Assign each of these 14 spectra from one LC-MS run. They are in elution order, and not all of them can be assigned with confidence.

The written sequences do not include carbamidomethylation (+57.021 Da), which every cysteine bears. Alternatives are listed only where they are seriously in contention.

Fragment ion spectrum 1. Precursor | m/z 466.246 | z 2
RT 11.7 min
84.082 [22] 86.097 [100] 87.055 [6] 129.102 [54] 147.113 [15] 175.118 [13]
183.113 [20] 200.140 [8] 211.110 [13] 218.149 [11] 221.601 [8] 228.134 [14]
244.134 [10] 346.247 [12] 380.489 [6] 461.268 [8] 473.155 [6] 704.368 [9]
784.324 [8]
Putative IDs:
- LNNEDKAK	good
Theoretical neutral mass: 930.4771 Da; Backbone bonds with an ion: 5 of 7; Species: Streptococcus pneumoniae
Ion assignments:
  147.113 y1+
  218.149 y2+
  346.247 y3+
  461.268 y4+
  704.368 y6+
  228.134 b2+
  129.102 y1-H2O+
  211.110 b2-NH3+
  200.140 a2+
  84.082 K-NH3 immonium
  86.097 L/I immonium
  87.055 N immonium

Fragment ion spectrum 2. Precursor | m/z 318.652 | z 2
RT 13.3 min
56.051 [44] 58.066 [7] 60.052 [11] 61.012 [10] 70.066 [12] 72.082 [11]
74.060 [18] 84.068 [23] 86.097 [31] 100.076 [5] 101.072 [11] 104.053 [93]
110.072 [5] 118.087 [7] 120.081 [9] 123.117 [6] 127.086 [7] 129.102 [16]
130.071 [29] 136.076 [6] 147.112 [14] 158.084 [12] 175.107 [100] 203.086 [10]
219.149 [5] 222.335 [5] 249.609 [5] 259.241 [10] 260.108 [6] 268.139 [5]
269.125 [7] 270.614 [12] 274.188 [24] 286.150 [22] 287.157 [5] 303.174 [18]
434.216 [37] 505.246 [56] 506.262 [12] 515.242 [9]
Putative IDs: no peptide assigned

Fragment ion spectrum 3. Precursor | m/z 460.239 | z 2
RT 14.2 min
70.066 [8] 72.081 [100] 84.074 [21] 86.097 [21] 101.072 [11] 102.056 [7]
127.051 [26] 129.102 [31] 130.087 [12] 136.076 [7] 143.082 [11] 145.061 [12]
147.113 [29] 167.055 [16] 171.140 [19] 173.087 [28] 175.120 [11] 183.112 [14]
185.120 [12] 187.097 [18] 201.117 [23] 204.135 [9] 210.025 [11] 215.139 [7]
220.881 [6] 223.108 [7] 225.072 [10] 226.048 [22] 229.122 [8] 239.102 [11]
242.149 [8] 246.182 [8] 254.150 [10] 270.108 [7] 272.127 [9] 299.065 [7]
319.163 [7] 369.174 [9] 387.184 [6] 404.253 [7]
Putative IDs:
- KEEEEKK	speculative
- TGEIVTGDK	speculative
Ion assignments (first sequence):
  147.113 y1+
  404.253 y3+
  387.184 b3+
  129.102 y1-H2O+
  130.087 y1-NH3+
  369.174 b3-H2O+
  102.056 E immonium

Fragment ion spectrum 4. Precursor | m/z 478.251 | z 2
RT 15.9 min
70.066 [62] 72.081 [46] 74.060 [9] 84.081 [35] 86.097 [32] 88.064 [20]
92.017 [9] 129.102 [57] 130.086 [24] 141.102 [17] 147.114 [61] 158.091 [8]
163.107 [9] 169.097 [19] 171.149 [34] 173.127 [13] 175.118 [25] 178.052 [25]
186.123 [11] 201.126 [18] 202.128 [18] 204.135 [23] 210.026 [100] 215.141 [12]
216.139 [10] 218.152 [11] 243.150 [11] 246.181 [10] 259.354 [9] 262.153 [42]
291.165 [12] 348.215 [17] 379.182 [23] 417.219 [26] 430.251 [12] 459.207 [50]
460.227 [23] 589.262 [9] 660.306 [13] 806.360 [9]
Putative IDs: none found

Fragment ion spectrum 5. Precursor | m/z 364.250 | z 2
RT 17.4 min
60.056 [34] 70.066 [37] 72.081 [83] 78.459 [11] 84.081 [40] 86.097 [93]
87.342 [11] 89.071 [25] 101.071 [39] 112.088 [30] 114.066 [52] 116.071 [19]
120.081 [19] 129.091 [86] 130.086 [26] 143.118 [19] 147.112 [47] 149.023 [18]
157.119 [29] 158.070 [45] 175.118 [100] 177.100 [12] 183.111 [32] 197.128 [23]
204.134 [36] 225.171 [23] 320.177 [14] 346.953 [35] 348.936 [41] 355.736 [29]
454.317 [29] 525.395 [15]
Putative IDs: not identified

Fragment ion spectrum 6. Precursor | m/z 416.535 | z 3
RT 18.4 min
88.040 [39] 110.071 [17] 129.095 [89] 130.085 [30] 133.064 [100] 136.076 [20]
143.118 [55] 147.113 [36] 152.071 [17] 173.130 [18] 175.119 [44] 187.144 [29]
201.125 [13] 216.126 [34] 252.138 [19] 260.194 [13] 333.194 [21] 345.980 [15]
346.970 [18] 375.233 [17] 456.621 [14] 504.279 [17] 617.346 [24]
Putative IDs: unidentified

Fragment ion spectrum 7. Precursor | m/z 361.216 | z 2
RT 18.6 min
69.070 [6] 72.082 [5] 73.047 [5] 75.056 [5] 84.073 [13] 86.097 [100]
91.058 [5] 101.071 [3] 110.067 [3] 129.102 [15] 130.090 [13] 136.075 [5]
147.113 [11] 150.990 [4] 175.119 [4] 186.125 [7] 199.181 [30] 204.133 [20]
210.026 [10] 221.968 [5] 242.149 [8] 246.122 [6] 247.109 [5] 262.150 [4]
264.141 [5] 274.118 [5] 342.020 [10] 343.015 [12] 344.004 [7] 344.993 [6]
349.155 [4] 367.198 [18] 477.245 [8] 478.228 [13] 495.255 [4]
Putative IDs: no reliable match

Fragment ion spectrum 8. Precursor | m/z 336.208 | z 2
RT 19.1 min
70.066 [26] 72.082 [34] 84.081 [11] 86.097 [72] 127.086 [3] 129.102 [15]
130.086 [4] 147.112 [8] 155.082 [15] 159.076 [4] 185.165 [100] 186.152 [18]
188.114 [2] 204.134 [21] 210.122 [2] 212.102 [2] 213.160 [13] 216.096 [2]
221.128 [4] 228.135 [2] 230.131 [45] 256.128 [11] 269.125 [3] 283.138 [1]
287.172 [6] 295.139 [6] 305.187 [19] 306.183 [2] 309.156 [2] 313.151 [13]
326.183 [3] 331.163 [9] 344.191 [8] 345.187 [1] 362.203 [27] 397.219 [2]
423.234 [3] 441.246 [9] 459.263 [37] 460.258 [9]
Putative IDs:
- LVPGTGK	good
Theoretical neutral mass: 670.4014 Da; Backbone bonds with an ion: 4 of 6; Species: Streptococcus pneumoniae
Ion assignments:
  147.112 y1+
  204.134 y2+
  362.203 y4+
  230.131 y5++
  213.160 b2+
  129.102 y1-H2O+
  130.086 y1-NH3+
  287.172 y3-H2O+
  344.191 y4-H2O+
  441.246 y5-H2O+
  221.128 y5-H2O++
  185.165 a2+
  127.086 int. PG-CO
  155.082 int. PG
  159.076 int. GT
  216.096 int. GTG
  256.128 int. PGT
  313.151 int. PGTG
  70.066 P immonium
  72.082 V immonium
  84.081 K-NH3 immonium
  86.097 L/I immonium

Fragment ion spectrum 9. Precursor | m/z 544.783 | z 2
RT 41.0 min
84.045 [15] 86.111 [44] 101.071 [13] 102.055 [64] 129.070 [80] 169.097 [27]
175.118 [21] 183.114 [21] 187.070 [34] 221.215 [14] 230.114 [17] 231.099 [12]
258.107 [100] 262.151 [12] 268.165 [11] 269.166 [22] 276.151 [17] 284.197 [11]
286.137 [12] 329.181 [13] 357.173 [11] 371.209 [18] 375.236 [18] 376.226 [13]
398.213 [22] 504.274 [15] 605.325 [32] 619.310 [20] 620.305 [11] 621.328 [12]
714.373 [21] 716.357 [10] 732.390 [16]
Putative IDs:
- DQLVEETVR	tentative
Ion assignments:
  175.118 y1+
  375.236 y3+
  504.274 y4+
  732.390 y6+
  357.173 b3+
  714.373 y6-H2O+
  329.181 a3+
  84.045 E-H2O immonium
  101.071 Q immonium
  102.055 E immonium

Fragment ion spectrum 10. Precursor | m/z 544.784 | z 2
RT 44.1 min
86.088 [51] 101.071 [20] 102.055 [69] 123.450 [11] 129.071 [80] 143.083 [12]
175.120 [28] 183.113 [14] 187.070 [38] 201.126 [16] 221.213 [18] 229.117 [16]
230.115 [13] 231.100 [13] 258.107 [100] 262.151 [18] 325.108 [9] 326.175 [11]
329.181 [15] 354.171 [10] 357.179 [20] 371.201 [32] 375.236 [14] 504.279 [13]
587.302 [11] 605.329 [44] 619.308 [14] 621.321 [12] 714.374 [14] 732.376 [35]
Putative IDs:
- DQLVEETVR	tentative
- PVEGTTVETR	speculative
Ion assignments (first sequence):
  175.120 y1+
  375.236 y3+
  504.279 y4+
  732.376 y6+
  357.179 b3+
  714.374 y6-H2O+
  329.181 a3+
  101.071 Q immonium
  102.055 E immonium

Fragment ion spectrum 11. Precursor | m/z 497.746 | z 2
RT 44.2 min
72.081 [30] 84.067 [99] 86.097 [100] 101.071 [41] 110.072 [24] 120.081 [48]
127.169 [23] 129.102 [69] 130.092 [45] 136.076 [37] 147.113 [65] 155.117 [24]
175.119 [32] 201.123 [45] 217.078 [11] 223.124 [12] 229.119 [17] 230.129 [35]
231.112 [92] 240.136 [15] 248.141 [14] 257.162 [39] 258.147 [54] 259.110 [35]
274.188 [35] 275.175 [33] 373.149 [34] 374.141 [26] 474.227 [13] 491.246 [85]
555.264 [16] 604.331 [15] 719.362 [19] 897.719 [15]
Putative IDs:
- QFDISEQK	good
Theoretical neutral mass: 993.4767 Da; Backbone bonds with an ion: 5 of 7; Species: Streptococcus pneumoniae
Ion assignments:
  147.113 y1+
  275.175 y2+
  491.246 y4+
  604.331 y5+
  719.362 y6+
  129.102 y1-H2O+
  257.162 y2-H2O+
  258.147 y2-NH3+
  259.110 b2-NH3+
  373.149 b3-H2O+
  101.071 a1+
  248.141 a2+
  201.123 int. IS
  229.119 int. DI
  86.097 L/I immonium
  120.081 F immonium

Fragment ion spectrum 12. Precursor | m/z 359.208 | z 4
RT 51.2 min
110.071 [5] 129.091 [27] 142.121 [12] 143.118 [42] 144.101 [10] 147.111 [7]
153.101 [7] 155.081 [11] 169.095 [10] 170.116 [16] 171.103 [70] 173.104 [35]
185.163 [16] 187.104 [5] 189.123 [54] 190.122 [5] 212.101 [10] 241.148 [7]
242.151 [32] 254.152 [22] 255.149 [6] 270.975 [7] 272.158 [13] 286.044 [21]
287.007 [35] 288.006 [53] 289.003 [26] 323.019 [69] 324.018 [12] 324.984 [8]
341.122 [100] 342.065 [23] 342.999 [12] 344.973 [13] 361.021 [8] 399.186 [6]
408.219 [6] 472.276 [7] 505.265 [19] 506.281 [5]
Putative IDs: unidentified

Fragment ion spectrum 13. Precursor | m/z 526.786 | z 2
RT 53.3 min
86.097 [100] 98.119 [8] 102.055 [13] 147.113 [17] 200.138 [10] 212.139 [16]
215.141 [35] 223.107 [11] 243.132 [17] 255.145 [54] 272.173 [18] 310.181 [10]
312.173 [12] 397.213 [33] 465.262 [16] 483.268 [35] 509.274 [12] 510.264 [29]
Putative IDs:
- IENLSVSYK	tentative
Ion assignments:
  147.113 y1+
  310.181 y2+
  397.213 y3+
  243.132 b2+
  215.141 a2+
  86.097 L/I immonium
  102.055 E immonium

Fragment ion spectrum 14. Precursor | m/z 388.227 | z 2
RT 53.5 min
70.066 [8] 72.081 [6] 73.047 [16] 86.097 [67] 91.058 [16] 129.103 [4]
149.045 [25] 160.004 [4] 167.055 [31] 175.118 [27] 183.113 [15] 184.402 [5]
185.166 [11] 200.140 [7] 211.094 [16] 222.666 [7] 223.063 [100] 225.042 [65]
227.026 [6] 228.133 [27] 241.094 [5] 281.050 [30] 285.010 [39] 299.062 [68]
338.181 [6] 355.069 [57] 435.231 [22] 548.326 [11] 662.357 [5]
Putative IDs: no confident match

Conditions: The study covers Streptococcus pneumoniae TIGR4 and Streptococcus pneumoniae D39. Sample conditions: strain: TIGR4; genotype: wild type; material: cell lysate; extract: size-exclusion fractions 4-5, >10 kDa, SDS-PAGE band. Enzymatic digestion was performed using trypsin. Instrument for these spectra: Q Exactive HF.